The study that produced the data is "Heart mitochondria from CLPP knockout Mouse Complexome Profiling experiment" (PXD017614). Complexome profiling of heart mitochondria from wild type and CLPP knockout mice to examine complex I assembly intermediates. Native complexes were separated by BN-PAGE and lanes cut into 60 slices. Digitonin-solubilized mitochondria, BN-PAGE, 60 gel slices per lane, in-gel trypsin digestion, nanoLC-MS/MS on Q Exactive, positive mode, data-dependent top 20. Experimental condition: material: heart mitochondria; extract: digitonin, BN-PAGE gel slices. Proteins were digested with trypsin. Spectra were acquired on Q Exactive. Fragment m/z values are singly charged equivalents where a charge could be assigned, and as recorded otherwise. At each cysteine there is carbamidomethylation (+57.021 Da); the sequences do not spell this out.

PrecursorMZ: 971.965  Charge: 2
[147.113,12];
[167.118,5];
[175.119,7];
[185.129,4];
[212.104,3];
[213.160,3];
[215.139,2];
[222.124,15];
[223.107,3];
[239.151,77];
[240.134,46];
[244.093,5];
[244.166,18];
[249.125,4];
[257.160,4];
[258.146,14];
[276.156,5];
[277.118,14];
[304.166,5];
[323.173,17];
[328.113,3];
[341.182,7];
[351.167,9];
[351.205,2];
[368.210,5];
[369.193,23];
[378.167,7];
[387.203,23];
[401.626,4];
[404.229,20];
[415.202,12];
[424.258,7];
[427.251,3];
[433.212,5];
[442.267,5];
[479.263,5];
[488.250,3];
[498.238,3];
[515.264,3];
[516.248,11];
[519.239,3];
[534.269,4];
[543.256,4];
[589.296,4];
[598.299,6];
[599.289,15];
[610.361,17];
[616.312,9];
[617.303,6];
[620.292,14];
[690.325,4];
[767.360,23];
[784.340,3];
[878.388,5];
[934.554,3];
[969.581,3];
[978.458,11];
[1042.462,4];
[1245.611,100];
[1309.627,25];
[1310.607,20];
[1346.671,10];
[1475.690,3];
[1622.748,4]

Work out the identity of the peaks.
y1	147.113
y2	276.156
y4	519.239
y5	620.292
y6	767.360
y8	1042.462
y11	1309.627
b2	257.160
b3	404.229
y2-H2O	258.146
y7-NH3	878.388
y8-CH4SO	978.458
y11-CH4SO	1245.611
b2-H2O	239.151
b2-NH3	240.134
b3-NH3	387.203
b4-H2O	515.264
b4-NH3	516.248
b5-H2O	616.312
b5-NH3	617.303
int NE	244.093
int FT	249.125
int FE	277.118
int FET	378.167
int PGIM[Oxidation]	415.202
int PGIM[Oxidation]QF	690.325

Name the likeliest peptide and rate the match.
QKFETPGIM[Oxidation]QFTNEEK (confidence 99%)

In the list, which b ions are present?
b2 and b3.

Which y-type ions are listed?
y1, y2, y4, y5, y6, y8 and y11.

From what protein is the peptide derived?
2-oxoglutarate dehydrogenase complex component E1 (Ogdh, Q60597), residues 236 to 251.